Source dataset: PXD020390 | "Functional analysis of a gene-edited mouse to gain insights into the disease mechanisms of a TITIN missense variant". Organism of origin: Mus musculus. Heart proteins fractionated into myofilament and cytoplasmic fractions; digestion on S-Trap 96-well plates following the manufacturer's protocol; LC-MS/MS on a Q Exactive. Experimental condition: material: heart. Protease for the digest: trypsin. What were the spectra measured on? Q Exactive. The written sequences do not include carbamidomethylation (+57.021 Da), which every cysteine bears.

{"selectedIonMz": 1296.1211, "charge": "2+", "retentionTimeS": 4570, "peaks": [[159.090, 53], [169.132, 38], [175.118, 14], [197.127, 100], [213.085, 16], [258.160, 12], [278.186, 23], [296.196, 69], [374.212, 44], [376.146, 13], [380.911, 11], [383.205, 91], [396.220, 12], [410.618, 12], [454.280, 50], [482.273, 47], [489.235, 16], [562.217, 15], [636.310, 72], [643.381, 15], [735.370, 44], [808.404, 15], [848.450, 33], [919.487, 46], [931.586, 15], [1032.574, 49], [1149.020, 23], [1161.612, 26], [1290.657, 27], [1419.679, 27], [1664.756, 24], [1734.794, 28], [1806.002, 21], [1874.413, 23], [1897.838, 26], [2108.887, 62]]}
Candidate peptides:
1) VPVWPDYADEEEELALVFDQAR	near certain, 99%
PTMs: none; Calculated mass: 2590.2227 Da; Precursor error: +1.9 ppm; Intensity explained: 78%; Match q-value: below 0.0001; Protein match: Isoform 3 of Titin (Ttn, A2ASS6-3); Order not shown by the fragments: V1-P2, P5-D6, A8-E10, Q20-A21
Identified fragments:
| m/z | ion |
|---|---|
| 159.090 | imm. W |
| 169.132 | a2+ |
| 175.118 | y1+ |
| 197.127 | b2+ |
| 213.085 | int. PD |
| 278.186 | b3-H2O+ |
| 296.196 | b3+ |
| 374.212 | y3+ |
| 376.146 | int. PDY |
| 383.205 | int. PVW |
| 454.280 | a4+ |
| 482.273 | b4+ |
| 489.235 | y4+ |
| 636.310 | y5+ |
| 735.370 | y6+ |
| 848.450 | y7+ |
| 919.487 | y8+ |
| 1032.574 | y9+ |
| 1161.612 | y10+ |
| 1290.657 | y11+ |
| 1419.679 | y12+ |
| 1734.794 | y15+ |
| 1897.838 | y16+ |